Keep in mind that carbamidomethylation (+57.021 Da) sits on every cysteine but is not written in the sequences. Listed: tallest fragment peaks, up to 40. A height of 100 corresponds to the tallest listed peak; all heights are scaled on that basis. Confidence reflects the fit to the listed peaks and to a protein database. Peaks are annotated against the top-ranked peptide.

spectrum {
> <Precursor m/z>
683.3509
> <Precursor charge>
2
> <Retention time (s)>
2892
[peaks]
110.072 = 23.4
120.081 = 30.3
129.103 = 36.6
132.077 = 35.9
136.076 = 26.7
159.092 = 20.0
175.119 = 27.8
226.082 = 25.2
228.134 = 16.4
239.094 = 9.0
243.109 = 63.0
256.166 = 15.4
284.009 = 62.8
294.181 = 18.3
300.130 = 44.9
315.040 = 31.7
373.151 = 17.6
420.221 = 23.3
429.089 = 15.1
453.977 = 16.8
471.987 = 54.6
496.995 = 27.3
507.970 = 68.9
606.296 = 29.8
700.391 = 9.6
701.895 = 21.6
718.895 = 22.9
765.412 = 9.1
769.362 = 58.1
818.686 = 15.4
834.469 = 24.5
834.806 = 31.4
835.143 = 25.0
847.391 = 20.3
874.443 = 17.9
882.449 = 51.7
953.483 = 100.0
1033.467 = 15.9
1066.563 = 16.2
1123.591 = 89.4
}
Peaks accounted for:
y1 +R	175.119
y4 +GTS	420.221
y5 +W	606.296
y6 +Y	769.362
y7 +L	882.449
y8 +A	953.483
y9 +L	1066.563
y10 +G	1123.591
b2 +NQ	243.109
b3 +G	300.130
b2-17	226.082
Imm-Y	136.076
Imm-W	159.092
First choice: NQGLALYWGTSR [99%]
Elemental formula: C61H92N18O18
Monoisotopic mass: 1364.6837 Da
Matched intensity: 45%
Bond coverage: 8 of 11
Source protein: Voltage-gated potassium channel subunit beta-3 (KCNAB3, O43448)
Position in protein: 219-230
Organism: Homo sapiens
Observed mass: 1364.687 Da

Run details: Species sampled: Homo sapiens. The experiment used HCD for fragmentation.